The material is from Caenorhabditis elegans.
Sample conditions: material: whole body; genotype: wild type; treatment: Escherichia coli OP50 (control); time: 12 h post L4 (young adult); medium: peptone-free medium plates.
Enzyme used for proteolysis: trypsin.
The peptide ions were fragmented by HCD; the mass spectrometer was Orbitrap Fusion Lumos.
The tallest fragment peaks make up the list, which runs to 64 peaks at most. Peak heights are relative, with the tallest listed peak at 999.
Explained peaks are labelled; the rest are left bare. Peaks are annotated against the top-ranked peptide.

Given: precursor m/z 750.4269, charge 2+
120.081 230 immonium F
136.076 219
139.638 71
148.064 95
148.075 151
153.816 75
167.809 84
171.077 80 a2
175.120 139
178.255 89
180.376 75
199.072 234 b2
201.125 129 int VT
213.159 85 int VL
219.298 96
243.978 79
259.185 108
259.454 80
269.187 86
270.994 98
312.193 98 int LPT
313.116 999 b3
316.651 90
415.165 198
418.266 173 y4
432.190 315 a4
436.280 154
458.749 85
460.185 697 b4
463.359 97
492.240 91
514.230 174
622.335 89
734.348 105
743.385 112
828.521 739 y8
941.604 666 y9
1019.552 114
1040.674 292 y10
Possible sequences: {"[+26.0157]-DGNFVLPTIVTGLK": "tentative, 40%", "something else": "tentative, 60%"}
Measured neutral mass: 1498.839 Da